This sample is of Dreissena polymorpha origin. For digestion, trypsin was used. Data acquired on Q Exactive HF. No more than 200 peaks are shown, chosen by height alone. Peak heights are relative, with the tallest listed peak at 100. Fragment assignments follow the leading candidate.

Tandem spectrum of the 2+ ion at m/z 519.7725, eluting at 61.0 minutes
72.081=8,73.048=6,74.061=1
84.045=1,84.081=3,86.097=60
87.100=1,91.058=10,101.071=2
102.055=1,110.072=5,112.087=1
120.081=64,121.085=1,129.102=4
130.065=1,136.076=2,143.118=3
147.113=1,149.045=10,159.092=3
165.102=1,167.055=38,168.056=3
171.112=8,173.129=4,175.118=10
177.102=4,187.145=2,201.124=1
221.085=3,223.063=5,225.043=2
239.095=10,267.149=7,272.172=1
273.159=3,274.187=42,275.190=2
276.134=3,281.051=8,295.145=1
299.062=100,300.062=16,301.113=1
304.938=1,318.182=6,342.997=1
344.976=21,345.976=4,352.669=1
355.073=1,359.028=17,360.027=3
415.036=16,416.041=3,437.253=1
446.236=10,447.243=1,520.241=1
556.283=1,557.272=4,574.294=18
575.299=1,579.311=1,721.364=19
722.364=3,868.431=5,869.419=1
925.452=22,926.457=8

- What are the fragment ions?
  175.118 is y1 +R, 274.187 is y2 +V, 446.236 is y4 +GD, 574.294 is y5 +Q, 721.364 is y6 +F, 868.431 is y7 +F, 925.452 is y8 +G, 171.112 is b2 +IG, 318.182 is b3 +F, 556.283 is y5-H2O, 557.272 is y5-NH3, 352.669 is y6-NH3²⁺, 143.118 is a2, 267.149 is internal FF-CO, 276.134 is internal FQ, 295.145 is internal FF, 301.113 is internal QGD, 72.081 is immonium V, 84.045 is immonium Q-NH3, 86.097 is immonium L/I, 101.071 is immonium Q, 112.087 is immonium R-NH3, 120.081 is immonium F, 87.100 is immonium L/I iso1, 121.085 is immonium F iso1, 275.190 is y2 iso1, 447.243 is y4 iso1, 575.299 is y5 iso1, 722.364 is y6 iso1, 926.457 is y8 iso1

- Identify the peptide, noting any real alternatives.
  IGFFQGDVR, probability 99%